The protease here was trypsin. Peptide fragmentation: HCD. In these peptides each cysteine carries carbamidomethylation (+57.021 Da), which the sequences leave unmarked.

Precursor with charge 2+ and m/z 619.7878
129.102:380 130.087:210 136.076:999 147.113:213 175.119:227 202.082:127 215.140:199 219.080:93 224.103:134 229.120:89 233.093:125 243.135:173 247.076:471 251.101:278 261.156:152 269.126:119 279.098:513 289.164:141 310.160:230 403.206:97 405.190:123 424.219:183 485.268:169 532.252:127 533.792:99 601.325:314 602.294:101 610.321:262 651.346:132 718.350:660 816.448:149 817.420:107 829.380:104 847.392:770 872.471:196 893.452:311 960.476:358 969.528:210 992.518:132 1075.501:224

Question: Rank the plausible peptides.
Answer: YDIEVSENNR, probability 0.99

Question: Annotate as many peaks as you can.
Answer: 136.08 (immonium Y), 847.39 (y7), 718.35 (y6), 279.10 (b2), 960.48 (y8), 251.10 (a2), 175.12 (y1), 1075.50 (y9), 215.14 (internal IE-CO), 243.14 (internal IE), 289.16 (y2), 532.25 (y4), 829.38 (y7-H2O), 403.21 (y3), 229.12 (internal DI)
Likely also present: MDVNQNLYNK, charge 2, m/z 619.80; its peaks: 147.11 (y1), 247.08 (b2), 261.16 (y2), 424.22 (y3), 651.35 (y5), 893.45 (y7), 992.52 (y8)